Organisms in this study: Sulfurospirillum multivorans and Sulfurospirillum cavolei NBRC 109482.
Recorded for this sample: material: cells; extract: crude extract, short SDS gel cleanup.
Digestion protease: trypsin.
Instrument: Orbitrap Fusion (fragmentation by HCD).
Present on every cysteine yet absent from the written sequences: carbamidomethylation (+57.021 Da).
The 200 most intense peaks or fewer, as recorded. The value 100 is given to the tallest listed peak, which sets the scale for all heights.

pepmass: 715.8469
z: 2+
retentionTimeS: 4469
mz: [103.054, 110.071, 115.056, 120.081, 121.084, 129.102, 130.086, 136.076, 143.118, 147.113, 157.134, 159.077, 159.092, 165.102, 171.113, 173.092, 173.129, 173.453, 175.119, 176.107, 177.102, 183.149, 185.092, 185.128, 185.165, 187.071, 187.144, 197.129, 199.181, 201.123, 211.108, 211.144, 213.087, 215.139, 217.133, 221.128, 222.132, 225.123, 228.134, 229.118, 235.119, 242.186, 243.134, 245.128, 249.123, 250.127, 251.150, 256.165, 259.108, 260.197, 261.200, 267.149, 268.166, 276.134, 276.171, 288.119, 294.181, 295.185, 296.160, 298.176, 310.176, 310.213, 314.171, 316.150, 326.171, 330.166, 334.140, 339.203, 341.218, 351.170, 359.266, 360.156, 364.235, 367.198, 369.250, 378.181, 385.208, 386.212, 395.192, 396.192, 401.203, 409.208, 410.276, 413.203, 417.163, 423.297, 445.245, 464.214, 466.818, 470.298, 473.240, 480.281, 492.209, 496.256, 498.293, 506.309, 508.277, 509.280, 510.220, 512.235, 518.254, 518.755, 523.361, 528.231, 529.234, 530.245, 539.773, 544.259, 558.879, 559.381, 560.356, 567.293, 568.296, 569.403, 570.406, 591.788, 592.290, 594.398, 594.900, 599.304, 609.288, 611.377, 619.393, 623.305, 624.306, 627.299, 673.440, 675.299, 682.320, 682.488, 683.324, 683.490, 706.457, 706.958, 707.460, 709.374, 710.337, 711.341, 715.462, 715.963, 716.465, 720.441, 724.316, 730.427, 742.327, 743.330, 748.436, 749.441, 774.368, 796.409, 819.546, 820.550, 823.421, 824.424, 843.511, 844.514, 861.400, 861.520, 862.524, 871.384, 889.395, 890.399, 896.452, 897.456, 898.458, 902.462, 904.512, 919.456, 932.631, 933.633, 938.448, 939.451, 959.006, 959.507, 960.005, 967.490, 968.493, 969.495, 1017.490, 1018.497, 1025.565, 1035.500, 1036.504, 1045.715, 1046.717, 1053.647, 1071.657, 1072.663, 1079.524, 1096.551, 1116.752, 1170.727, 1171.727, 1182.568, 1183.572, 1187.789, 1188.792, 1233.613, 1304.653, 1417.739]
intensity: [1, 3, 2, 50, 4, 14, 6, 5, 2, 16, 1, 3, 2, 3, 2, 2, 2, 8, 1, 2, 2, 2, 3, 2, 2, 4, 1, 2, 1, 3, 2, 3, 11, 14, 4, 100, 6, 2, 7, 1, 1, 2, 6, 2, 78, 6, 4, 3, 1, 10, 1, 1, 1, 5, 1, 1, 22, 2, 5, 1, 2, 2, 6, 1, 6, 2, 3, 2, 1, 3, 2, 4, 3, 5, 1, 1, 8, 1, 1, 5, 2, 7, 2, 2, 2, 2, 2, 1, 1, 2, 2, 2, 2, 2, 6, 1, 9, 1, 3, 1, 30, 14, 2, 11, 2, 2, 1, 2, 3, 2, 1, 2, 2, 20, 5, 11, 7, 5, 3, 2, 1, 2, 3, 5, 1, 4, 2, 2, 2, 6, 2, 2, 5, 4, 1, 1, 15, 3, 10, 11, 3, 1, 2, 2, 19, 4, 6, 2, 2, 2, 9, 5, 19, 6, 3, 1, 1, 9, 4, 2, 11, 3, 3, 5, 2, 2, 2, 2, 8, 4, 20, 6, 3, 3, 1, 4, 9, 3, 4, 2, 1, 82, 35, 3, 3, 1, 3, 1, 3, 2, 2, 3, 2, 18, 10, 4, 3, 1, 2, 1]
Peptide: TFFPDLSDVDFK
ID confidence: 99%
Also possible: nothing close
Modifications: none; Chemical formula: C68H95N13O21; Calculated mass: 1429.6765 Da; Backbone bonds with an ion: 10 of 11; Protein match: Glutamate synthase [NADPH] large chain (gltB, A0AA86DZ09); Order taken from the database: T1-F2
Interpreted peaks: a2 (221.128), y9 (1035.500), b2 (249.123), immonium F (120.081), y9 M+1 (1036.504), y9^2 (518.254), y2 (294.181), y8 (938.448), y7 (823.421), y10 (1182.568), y1 (147.113), y6 (710.337), y9^2 M+1 (518.755), y1-H2O (129.102), y10^2 (591.788), int(PDLSD) (528.231), int(PD) (213.087), y10 M+1 (1183.572), y4 (508.277), y3 (409.208), y10^2 M+1 (592.290), y1-NH3 (130.086), b2 M+1 (250.127), y8 M+1 (939.451), a2 M+1 (222.132), int(PDL) (326.171), y7 M+1 (824.424), b3 (396.192), y5 (623.305), int(FPD) (360.156), immonium F M+1 (121.084), int(FP-CO) (217.133), y9-H2O (1017.490), int(PDLSDV) (627.299), y6 M+1 (711.341), int(LS) (201.123), int(PD-CO) (185.092), int(FP) (245.128), int(PDLS) (413.203), int(FPDL) (473.240), y2 M+1 (295.185), int(LS-CO) (173.129), int(SDVD) (417.163), int(PDLSD) M+1 (529.234), y9-H2O M+1 (1018.497), y2-H2O (276.171), y4 M+1 (509.280), b3-H2O (378.181), int(DL) (229.118), y5 M+1 (624.306), int(DLS) (316.150)